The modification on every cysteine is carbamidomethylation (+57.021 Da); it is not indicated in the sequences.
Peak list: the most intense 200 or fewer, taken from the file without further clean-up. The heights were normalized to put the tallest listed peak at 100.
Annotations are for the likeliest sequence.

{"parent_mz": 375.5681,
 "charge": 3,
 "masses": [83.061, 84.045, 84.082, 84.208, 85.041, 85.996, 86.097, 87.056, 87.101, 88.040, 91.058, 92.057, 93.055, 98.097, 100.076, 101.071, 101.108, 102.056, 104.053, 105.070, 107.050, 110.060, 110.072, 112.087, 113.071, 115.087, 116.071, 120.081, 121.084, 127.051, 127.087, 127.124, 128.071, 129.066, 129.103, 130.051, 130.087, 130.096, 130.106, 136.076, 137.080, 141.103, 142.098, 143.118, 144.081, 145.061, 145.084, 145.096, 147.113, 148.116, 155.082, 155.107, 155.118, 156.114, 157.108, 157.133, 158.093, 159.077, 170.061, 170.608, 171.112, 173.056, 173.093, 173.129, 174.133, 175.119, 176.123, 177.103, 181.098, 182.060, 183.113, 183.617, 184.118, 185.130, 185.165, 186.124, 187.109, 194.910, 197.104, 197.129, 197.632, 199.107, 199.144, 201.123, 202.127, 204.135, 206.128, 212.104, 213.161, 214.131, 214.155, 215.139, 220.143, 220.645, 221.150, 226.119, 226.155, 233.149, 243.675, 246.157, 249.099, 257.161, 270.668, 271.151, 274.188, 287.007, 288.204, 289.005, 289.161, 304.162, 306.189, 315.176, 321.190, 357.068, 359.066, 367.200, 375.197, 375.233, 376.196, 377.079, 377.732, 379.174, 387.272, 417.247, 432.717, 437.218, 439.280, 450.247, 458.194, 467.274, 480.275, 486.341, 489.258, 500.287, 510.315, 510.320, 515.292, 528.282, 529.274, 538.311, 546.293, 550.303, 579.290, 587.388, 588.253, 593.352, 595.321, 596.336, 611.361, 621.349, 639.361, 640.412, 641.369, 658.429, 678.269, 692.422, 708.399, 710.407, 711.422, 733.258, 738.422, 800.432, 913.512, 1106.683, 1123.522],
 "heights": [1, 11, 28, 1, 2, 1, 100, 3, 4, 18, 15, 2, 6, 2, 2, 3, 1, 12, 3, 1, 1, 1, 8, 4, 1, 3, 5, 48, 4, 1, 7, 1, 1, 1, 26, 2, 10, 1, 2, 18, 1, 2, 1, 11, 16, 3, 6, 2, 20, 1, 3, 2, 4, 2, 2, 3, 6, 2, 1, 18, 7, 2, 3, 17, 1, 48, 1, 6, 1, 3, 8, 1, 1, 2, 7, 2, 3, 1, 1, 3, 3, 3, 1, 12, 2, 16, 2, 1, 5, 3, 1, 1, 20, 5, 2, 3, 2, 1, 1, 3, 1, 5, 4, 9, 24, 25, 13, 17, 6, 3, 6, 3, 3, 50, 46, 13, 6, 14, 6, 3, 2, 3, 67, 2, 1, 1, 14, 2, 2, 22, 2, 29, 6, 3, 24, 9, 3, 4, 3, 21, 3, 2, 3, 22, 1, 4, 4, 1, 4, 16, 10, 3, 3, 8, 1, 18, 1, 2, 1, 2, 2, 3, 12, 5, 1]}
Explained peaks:
L/I immonium 86.097
L/I immonium iso1 87.101
R-17 immonium 112.087
y1-18 157.108
y1-17 158.093
y1 175.119
y1 iso1 176.123
b2-17 197.104
b2 214.131
y4(2+) 243.675
y2-17 257.161
b3 271.151
y2 274.188
y3 387.272
a5 439.280
b5-17 450.247
b5 467.274
y4 486.341
a6 510.315
b6 538.311
y5 587.388
a7 611.361
b7-18 621.349
b7 639.361
y6-18 640.412
y6 658.429
b8 738.422
Peptide: GRGPVATVLVR [0.99]
Chemical formula: C49H89N17O13; Calculated mass: 1123.6826 Da; Cleavages seen: 8 of 10; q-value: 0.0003

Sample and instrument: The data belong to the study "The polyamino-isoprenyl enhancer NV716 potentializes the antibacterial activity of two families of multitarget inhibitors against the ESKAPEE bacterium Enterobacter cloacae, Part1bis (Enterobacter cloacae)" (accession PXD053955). Derived from Enterobacter cloacae. Recorded for this sample: strain: ATCC 23355; material: cell lysate; extract: streptavidin enrichment of click-labelled proteins. Enzyme used for proteolysis: trypsin. Run on Q Exactive Plus. Fragment peaks have been charge-reduced to 1+ wherever their charge could be determined.